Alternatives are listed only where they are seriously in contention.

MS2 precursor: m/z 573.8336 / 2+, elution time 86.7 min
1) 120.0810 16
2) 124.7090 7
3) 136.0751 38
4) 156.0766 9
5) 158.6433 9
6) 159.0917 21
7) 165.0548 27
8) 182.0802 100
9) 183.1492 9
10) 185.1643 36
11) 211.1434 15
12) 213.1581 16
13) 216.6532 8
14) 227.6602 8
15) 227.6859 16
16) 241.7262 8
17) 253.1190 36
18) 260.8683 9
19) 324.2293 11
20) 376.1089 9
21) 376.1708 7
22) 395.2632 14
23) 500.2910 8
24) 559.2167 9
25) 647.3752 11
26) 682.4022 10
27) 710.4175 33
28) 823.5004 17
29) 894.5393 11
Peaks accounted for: y1 +Y at 182.08, y2 +A at 253.12, y6 at 647.38, b2 +LV at 213.16, b4 +WT at 500.29, b6 +PL at 710.42, b7 +L at 823.50, b8 +A at 894.54, a2 at 185.16, PL-CO internal at 183.15, PL internal at 211.14, PLLA internal at 395.26, Imm-Y at 136.08, Imm-W at 159.09
First choice: LVWTPLLAAY
Chance of being right: 99%
Alternative assignments: none
Chemical formula: C58H87N11O13 | Precursor mass error: +3.6 ppm | Bonds covered: 6 of 9 | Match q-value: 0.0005 | Organism: Homo sapiens | Observed mass: 1145.653 Da

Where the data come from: Organism(s): Homo sapiens. Proteomic analysis of colon biopsy tissue from ulcerative colitis patients, comparing responders and non-responders to infliximab, and severe versus mild disease without infliximab history. The aim is to identify candidate drug targets and predictors of non-response to infliximab. Digestion: trypsin. Setup: Orbitrap Exploris 480, HCD.